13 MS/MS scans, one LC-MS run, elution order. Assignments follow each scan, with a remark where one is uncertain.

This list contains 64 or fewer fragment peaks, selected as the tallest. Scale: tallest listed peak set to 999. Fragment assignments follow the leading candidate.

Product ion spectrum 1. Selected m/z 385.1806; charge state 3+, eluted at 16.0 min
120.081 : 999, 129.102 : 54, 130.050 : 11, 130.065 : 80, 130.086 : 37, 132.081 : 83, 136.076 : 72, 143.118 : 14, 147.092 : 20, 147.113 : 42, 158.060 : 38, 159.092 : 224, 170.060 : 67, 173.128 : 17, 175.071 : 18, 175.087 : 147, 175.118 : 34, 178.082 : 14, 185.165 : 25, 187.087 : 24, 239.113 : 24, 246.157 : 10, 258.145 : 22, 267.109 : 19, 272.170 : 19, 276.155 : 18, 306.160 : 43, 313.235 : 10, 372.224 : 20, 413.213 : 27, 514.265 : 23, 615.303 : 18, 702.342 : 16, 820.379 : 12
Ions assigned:
120.08	imm. F
129.10	y(1)-H2O
130.09	y(1)-NH3
147.11	y(1)
159.09	imm. W
239.11	internal-TH
258.15	y(2)-H2O
267.11	internal-HE
276.16	y(2)
306.16	a(2)
413.21	y(3)
514.27	y(4)
615.30	y(5)
702.34	y(6)
Proposed peptides:
1. FWDSTTHEK as its M+3 isotope: 95%

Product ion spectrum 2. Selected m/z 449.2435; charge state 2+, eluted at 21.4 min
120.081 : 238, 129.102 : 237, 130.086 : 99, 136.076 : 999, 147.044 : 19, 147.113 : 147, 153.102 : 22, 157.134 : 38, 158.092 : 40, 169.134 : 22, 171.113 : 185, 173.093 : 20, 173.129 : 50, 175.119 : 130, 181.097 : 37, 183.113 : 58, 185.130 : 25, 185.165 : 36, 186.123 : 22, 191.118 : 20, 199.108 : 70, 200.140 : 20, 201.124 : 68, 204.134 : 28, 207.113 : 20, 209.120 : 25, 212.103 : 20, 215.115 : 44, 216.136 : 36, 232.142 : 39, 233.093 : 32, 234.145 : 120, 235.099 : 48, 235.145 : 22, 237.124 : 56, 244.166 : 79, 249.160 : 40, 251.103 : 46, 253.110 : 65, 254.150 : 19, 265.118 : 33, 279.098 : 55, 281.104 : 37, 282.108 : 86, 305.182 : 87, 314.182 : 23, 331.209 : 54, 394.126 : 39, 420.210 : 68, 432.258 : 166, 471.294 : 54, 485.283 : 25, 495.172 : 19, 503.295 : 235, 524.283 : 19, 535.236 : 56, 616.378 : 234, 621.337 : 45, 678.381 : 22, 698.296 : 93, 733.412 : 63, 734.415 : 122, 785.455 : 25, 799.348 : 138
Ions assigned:
136.08	imm. Y
157.13	internal-LA-CO
158.09	y(1)-NH3
173.09	internal-AT
173.13	internal-TV-CO
175.12	y(1)
183.11	internal-TV-H2O
185.13	internal-LA
201.12	internal-TV
215.12	y(2)-NH3
232.14	y(2)
251.10	a(2)
279.10	b(2)
314.18	y(3)-NH3
331.21	y(3)
432.26	y(4)
485.28	y(5)-H2O
503.30	y(5)
616.38	y(6)
Proposed peptides:
1. YDLATVGR as its M+3 isotope: 99%

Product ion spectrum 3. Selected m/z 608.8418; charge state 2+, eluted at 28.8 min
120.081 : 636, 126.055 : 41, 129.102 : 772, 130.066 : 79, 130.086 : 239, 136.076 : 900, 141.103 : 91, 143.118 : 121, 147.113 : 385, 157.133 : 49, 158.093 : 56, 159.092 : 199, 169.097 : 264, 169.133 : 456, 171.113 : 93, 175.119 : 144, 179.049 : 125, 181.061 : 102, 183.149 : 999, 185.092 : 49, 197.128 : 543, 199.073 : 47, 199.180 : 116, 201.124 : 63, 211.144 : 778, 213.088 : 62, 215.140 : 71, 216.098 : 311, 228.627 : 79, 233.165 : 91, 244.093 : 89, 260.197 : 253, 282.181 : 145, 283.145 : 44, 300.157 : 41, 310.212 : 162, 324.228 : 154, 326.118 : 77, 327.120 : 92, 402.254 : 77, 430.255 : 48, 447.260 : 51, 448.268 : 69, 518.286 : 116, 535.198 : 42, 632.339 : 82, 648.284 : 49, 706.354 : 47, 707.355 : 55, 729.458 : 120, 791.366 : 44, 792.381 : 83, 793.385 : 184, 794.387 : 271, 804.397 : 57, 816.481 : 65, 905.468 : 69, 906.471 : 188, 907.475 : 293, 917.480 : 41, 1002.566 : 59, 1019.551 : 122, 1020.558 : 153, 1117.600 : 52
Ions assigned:
129.10	y(1)-H2O
130.09	y(1)-NH3
147.11	y(1)
169.13	a(2)
197.13	b(2)
260.20	y(2)
310.21	b(3)
518.29	y(4)
Proposed peptides:
1. VPLLSADEEIK as its M+3 isotope: 99%

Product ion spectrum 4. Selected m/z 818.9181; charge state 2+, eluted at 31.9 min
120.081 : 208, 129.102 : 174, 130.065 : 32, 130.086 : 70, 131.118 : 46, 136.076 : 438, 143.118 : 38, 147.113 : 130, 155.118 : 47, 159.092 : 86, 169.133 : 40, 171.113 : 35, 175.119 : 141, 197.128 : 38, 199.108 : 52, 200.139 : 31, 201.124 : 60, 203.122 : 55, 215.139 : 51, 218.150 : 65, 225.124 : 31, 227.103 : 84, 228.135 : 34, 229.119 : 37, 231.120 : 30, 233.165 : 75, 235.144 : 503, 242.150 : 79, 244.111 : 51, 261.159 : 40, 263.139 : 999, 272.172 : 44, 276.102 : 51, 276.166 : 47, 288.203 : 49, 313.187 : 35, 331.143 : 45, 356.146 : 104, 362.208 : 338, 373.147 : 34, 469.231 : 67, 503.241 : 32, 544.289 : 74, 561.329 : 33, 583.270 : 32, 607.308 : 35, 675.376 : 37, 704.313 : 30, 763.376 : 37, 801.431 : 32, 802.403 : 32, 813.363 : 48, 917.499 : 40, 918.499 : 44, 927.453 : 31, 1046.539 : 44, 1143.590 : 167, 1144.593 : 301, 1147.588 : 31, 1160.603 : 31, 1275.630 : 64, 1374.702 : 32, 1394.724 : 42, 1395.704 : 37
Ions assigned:
129.10	y(1)-H2O
130.09	y(1)-NH3
136.08	imm. Y
147.11	y(1)
199.11	internal-PE-CO
200.14	y(2)-H2O
201.12	y(2)-NH3
218.15	y(2)
227.10	internal-PE
228.14	internal-IN
235.14	a(2)
263.14	b(2)
356.15	internal-PEE
362.21	b(3)
469.23	internal-PEEI
561.33	y(5)
583.27	internal-PEEIN
675.38	y(6)
917.50	y(8)
918.50	y(8) isotope
1046.54	y(9)
1143.59	y(10)
1144.59	y(10) isotope
Proposed peptides:
1. VYVMPEEINTEIAK as its M+1 isotope: 99%

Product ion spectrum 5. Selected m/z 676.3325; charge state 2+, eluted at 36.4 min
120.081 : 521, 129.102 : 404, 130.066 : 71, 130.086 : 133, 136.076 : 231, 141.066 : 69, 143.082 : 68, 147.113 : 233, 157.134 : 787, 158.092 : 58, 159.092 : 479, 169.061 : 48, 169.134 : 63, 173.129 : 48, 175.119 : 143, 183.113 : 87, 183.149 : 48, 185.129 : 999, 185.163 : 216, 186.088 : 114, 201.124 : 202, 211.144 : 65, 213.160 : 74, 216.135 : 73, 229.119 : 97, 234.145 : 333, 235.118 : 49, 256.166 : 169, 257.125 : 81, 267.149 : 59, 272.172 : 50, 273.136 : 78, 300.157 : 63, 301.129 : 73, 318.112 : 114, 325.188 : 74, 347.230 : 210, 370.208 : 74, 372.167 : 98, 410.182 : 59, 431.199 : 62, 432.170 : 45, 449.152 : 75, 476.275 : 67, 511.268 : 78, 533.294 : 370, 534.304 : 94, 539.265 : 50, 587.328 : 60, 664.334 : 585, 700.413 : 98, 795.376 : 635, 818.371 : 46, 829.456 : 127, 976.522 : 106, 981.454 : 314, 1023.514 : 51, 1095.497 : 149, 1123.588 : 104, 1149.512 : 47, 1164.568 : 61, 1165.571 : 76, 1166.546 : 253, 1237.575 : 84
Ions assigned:
129.10	y(1)-H2O
130.09	y(1)-NH3
143.08	internal-AA
147.11	y(1)
157.13	a(2)
158.09	internal-AN-CO
159.09	imm. W
173.13	internal-LS-CO
183.11	internal-LS-H2O
185.13	b(2)
186.09	internal-AN
201.12	internal-LS
216.14	y(2)-H2O
234.15	y(2)
256.17	b(3)
257.13	internal-AAN
273.14	internal-NW-CO
300.16	internal-GEL
301.13	internal-NW
318.11	internal-MGE
347.23	y(3)
370.21	b(4)
372.17	internal-ANW
431.20	internal-MGEL
432.17	internal-NWM
449.15	internal-MMGE
476.28	y(4)
533.29	y(5)
539.27	b(5)-NH3
664.33	y(6)
795.38	y(7)
818.37	b(7)
981.45	y(8)
1095.50	y(9)
1149.51	y(10)-NH3
1166.55	y(10)
1237.58	y(11)
Proposed peptides:
1. LAANWMMGELSK as its M+1 isotope: 99%

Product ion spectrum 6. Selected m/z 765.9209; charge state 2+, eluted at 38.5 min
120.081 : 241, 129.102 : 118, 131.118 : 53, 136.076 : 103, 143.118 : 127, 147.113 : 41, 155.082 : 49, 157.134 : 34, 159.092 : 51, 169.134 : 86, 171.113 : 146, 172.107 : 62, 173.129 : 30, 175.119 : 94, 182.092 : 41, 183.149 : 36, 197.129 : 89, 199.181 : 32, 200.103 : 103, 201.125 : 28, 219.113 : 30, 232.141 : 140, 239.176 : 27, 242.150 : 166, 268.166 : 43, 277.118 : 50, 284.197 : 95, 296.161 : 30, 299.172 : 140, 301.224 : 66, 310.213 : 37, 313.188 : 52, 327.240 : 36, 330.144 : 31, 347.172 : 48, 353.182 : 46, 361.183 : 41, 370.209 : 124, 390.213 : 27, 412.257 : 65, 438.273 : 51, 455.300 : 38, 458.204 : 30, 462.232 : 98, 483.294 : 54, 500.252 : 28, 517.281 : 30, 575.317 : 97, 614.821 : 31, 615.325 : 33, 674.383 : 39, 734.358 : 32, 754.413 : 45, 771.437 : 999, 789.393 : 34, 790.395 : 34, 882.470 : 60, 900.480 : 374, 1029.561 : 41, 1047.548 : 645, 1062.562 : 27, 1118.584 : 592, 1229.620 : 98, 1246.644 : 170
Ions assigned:
120.08	imm. F
143.12	a(2)
169.13	internal-PV-CO
171.11	b(2)
172.11	internal-QA-CO
175.12	y(1)
197.13	internal-PV
200.10	internal-QA
219.11	internal-AF
232.14	y(2)
242.15	internal-IQ
277.12	internal-FE
284.20	b(3)
299.17	internal-GIQ
310.21	internal-PVL
313.19	internal-IQA
347.17	internal-QAF
361.18	y(3)
370.21	internal-GIQA
412.26	b(4)
455.30	a(5)
462.23	y(4)
483.29	b(5)
575.32	y(5)
614.82	y(11)-H2O²⁺
615.33	y(11)-H2O²⁺ isotope
674.38	y(6)
754.41	y(7)-NH3
771.44	y(7)
882.47	y(8)-H2O
900.48	y(8)
1047.55	y(9)
1118.58	y(10)
1229.62	y(11)-NH3
1246.64	y(11)
Proposed peptides:
1. LGIQAFEPVLTEGR as its M+1 isotope: 99%

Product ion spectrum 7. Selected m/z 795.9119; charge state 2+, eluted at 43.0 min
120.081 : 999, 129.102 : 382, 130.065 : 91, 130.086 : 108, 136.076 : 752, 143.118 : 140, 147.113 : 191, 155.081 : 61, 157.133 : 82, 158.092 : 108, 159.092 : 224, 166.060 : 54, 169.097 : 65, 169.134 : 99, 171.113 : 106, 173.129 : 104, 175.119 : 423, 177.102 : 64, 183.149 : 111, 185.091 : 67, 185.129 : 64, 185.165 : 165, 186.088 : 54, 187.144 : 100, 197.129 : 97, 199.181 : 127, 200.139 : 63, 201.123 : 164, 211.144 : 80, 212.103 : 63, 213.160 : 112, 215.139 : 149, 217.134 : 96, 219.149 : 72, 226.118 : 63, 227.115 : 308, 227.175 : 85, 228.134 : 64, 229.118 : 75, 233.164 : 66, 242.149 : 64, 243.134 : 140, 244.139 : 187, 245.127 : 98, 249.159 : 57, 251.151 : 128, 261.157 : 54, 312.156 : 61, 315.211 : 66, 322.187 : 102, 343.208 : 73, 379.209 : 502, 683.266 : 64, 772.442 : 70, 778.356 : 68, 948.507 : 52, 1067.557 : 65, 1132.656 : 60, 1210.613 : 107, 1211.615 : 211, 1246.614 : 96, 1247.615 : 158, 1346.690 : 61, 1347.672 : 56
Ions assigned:
120.08	imm. F
158.09	y(1)-NH3
175.12	y(1)
227.12	b(2)-NH3
244.14	b(2)
315.21	a(3)
322.19	y(2)
343.21	b(3)
379.21	y(3)
Proposed peptides:
1. SRVPFVNFFDGFR as its M+3 isotope: 60%

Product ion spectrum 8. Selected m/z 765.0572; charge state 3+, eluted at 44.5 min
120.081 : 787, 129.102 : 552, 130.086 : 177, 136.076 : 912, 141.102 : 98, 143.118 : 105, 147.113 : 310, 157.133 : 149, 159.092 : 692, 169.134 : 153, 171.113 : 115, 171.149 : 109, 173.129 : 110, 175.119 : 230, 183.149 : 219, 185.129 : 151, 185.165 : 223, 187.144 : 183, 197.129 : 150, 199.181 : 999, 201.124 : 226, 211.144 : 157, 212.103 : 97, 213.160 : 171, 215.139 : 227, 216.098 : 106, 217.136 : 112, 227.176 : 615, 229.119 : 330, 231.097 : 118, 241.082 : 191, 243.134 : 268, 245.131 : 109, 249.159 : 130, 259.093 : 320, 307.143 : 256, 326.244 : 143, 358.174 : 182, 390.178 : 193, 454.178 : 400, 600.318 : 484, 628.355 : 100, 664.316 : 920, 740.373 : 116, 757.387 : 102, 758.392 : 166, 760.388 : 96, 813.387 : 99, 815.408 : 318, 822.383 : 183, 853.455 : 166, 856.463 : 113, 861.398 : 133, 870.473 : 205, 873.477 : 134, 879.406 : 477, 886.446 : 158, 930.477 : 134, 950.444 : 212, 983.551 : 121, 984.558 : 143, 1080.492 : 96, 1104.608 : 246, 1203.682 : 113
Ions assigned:
129.10	y(1)-H2O
130.09	y(1)-NH3
147.11	y(1)
159.09	imm. W
199.18	a(2)
216.10	internal-GGT
227.18	b(2)
307.14	y(2)
390.18	y(3)-CH4SO
454.18	y(3)
600.32	y(5)-CH4SO
664.32	y(5)
758.39	y(7)-CH4SO
815.41	y(8)-CH4SO
822.38	y(7)
861.40	y(8)-H2O
870.47	b(7)
879.41	y(8)
886.45	y(9)-CH4SO
950.44	y(9)
983.55	b(8)
984.56	b(8) isotope
Proposed peptides:
1. LIWNTIEIVEEAGGTPIM(+15.99)C(+57.02)K as its M+3 isotope: 98%

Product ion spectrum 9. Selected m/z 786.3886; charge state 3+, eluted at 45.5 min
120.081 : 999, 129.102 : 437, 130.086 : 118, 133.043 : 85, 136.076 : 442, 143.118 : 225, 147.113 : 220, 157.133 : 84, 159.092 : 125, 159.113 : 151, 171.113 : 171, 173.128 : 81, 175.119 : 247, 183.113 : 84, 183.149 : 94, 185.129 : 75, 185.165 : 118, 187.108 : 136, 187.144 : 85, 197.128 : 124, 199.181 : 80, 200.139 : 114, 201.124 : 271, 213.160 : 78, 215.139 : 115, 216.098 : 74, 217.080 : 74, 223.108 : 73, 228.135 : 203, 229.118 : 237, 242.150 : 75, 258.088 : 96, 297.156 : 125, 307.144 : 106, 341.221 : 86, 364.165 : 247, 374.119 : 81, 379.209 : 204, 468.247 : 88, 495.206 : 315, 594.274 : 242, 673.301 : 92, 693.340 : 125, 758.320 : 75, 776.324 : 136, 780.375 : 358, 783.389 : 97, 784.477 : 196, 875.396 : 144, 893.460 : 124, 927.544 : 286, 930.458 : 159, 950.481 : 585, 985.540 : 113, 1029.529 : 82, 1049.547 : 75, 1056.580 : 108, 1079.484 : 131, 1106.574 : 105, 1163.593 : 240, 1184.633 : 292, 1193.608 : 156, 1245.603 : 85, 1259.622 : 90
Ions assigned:
120.08	imm. F
129.10	y(1)-H2O
130.09	y(1)-NH3
133.04	imm. C(cam)
143.12	internal-AV-CO
147.11	y(1)
159.11	internal-SV-CO
171.11	internal-AV
187.11	internal-SV
201.12	a(2)
216.10	internal-AGS
228.14	internal-GLG
229.12	b(2)
307.14	y(2)
364.17	y(3)
495.21	y(4)
594.27	y(5)
693.34	y(6)
758.32	b(8)-H2O
776.32	b(8)
780.38	y(7)
875.40	b(9)
893.46	y(8)
950.48	y(9)
1049.55	y(10)
1079.48	b(11)
1106.57	y(11)
1163.59	y(12)
Proposed peptides:
1. VEAGSTC(+57.02)AVFGLGGVGLSVVMGC(+57.02)K as its M+2 isotope: 99%

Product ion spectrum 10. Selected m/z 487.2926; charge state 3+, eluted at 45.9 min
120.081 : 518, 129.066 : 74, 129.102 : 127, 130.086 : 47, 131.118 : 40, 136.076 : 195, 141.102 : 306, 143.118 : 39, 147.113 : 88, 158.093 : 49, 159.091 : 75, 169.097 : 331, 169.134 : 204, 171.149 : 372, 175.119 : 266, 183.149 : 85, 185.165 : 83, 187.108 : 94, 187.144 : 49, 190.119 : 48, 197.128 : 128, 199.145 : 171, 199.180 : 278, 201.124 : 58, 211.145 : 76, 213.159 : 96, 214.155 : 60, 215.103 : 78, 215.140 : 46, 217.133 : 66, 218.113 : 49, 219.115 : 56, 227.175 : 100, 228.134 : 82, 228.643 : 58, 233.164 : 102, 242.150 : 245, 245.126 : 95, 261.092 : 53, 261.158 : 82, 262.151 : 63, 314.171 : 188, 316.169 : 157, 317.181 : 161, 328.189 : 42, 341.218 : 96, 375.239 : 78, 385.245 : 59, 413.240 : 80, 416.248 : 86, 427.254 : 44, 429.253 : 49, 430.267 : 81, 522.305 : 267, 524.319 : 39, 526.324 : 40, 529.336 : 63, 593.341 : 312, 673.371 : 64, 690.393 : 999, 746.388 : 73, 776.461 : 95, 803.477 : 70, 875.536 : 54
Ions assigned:
120.08	imm. F
141.10	internal-PA-CO
158.09	y(1)-NH3
169.10	internal-PA
171.15	a(2)
175.12	y(1)
183.15	internal-IP-CO
185.17	internal-VL-CO
187.11	internal-VD-CO
199.15	b(2)
201.12	internal-LS
211.15	internal-IP
213.16	internal-VL
214.16	internal-LQ-CO
215.10	internal-VD
219.12	internal-AF
233.16	internal-FL-CO
242.15	internal-LQ
245.13	y(2)-NH3
261.16	internal-FL
262.15	y(2)
314.17	b(3)
328.19	internal-DVL
341.22	internal-VLQ
375.24	y(3)
385.25	a(4)
413.24	b(4)
427.25	internal-VDVL
429.25	internal-IPAF
522.31	y(4)
526.32	b(5)
593.34	y(5)
673.37	y(6)-NH3
690.39	y(6)
803.48	y(7)
Proposed peptides:
1. VVDVLQIPAFLSR as its M+3 isotope: 99%

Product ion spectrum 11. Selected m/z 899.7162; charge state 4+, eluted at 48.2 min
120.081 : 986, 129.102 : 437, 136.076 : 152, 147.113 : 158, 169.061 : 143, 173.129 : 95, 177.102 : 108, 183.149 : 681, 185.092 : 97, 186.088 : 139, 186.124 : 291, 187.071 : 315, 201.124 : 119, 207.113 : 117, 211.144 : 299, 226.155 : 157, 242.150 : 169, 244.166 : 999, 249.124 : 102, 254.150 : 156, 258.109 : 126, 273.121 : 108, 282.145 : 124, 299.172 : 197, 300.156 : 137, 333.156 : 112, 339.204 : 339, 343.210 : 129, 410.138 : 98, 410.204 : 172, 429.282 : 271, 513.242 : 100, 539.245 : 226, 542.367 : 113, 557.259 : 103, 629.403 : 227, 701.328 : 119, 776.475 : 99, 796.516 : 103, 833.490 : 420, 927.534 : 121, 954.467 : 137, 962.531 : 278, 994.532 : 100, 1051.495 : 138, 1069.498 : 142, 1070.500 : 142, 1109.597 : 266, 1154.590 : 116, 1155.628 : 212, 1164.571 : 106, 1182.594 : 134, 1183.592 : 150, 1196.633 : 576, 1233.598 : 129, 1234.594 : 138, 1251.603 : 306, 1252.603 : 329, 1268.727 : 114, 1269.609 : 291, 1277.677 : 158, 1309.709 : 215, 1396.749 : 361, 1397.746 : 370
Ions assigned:
120.08	imm. F
129.10	y(1)-H2O
147.11	y(1)
169.06	b(2)-H2O
173.13	internal-IS-CO
183.15	internal-PI-CO
185.09	internal-SP
186.09	internal-QG
186.12	internal-GK
187.07	b(2)
201.12	internal-IS
211.14	internal-PI
226.16	y(2)-H2O
242.15	internal-LQ
244.17	y(2)
249.12	internal-FT
258.11	internal-QE
273.12	internal-TGN
282.15	b(3)-H2O
299.17	internal-GLQ
300.16	b(3)
333.16	internal-QGF
339.20	internal-PIQ
410.20	b(4)-H2O
429.28	y(4)
539.25	b(5)-H2O
542.37	y(5)
557.26	b(5)
629.40	y(6)
776.48	y(7)
833.49	y(8)
954.47	b(8)
962.53	y(9)
1051.50	b(9)-H2O
1069.50	b(9)
1070.50	b(9) isotope
1109.60	y(10)
1164.57	b(10)-H2O
1196.63	y(11)
1251.60	b(11)-H2O
1252.60	b(11)-H2O isotope
1269.61	b(11)
1309.71	y(12)
1396.75	y(13)
1397.75	y(13) isotope
Proposed peptides:
1. EGLQEIFHDISPIQGFTGNLSLSFEGFSLGKPK as its M+3 isotope: 98%

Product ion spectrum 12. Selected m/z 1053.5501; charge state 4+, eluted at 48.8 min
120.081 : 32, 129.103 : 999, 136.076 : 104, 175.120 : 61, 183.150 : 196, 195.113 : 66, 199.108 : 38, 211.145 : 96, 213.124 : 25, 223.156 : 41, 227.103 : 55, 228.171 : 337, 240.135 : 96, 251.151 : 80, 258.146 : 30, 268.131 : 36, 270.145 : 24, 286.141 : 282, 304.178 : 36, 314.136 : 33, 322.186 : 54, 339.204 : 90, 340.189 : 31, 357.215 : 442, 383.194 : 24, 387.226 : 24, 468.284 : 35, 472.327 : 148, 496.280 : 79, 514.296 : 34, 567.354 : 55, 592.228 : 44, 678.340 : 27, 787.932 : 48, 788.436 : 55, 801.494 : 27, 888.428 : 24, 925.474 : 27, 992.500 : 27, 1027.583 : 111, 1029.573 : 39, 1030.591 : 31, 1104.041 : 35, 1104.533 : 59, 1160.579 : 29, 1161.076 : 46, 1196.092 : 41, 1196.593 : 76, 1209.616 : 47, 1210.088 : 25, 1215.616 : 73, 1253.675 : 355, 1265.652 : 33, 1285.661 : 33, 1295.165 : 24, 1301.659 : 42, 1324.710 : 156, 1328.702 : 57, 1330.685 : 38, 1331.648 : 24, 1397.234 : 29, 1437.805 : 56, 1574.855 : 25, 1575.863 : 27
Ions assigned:
120.08	imm. F
136.08	imm. Y
175.12	y(1)
199.11	internal-EP-CO
211.15	b(2)-NH3
223.16	internal-LH-CO
227.10	internal-EP
228.17	b(2)
240.14	internal-KE-H2O
251.15	internal-LH
258.15	internal-KE
314.14	internal-PSE
339.20	b(3)-H2O
340.19	b(3)-NH3
357.22	b(3)
468.28	internal-KEPL
472.33	y(4)
514.30	y(9)²⁺
567.35	b(5)
592.23	internal-PSEYD
787.93	y(14)²⁺
788.44	y(14)²⁺ isotope
801.49	y(7)
925.47	b(23)³⁺
992.50	b(17)²⁺
1027.58	y(9)
1215.62	y(31)³⁺
1253.68	y(11)
1285.66	y(33)³⁺
1324.71	y(12)
1328.70	y(23)²⁺
1397.23	y(24)²⁺
1437.81	y(13)
1574.86	y(14)
1575.86	y(14) isotope
Proposed peptides:
1. VKEPLPSEYDLFHEGQ(+0.98)ILYTYLHLAPEPELTDALLR: 45%
2. VKEPLPSEYDLFHEGQILYTYLHLAPEPELTDALLR as its M+1 isotope: 40%

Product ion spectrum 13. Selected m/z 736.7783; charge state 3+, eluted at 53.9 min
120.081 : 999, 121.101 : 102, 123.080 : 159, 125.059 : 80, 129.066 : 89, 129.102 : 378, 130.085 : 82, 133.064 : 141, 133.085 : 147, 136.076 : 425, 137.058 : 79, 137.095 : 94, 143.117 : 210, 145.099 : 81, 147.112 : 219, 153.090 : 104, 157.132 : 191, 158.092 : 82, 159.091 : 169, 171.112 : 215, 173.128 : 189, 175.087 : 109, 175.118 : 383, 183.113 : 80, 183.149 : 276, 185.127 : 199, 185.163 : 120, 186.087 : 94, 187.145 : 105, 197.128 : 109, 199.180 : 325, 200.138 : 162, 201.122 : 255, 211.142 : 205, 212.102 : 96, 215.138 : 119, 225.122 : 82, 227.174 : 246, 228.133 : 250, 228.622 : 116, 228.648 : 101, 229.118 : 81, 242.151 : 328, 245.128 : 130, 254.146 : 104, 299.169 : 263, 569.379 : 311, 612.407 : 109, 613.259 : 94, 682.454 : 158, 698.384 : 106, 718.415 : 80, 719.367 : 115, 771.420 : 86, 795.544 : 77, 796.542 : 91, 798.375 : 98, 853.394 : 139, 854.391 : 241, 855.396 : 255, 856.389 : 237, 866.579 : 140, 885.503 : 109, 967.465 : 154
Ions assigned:
158.09	y(1)-NH3
175.12	y(1)
200.14	a(2)
228.13	b(2)
569.38	y(5)
682.45	y(6)
698.38	b(6)
795.54	y(7)
796.54	y(7) isotope
866.58	y(8)
Proposed peptides:
1. LNPILM(+15.99)TALSSALALIPLALR as its M+1 isotope: 90%

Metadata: The protease here was trypsin. Fragmentation: HCD; instrument: Q Exactive HF.